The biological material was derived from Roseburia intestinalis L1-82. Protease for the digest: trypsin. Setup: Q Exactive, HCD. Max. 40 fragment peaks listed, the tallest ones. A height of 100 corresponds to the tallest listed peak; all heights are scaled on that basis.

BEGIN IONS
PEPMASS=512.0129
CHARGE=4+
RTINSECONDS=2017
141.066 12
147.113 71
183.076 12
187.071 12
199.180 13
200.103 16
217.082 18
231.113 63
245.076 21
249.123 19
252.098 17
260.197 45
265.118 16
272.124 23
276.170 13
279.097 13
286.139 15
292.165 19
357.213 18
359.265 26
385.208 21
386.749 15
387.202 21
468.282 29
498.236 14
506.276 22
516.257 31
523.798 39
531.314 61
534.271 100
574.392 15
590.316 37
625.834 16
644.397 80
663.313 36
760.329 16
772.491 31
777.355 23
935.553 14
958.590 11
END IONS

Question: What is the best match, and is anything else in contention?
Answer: EFKFENADEYKLGDVIK, probability 0.99

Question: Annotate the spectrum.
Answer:
147.113: y1
187.071: internal AD
217.082: internal DE-28
245.076: internal DE
249.123: a2
260.197: y2
272.124: internal GDV
276.170: internal FK
286.139: internal LGD
292.165: internal YK
359.265: y3
385.208: internal LGDV
386.749: y7^2
387.202: b3-18
468.282: y8^2
523.798: y9-18^2
531.314: y5
534.271: b4-18
590.316: y10^2
625.834: y11^2
644.397: y6
663.313: b5-18
772.491: y7
777.355: b6-18
935.553: y8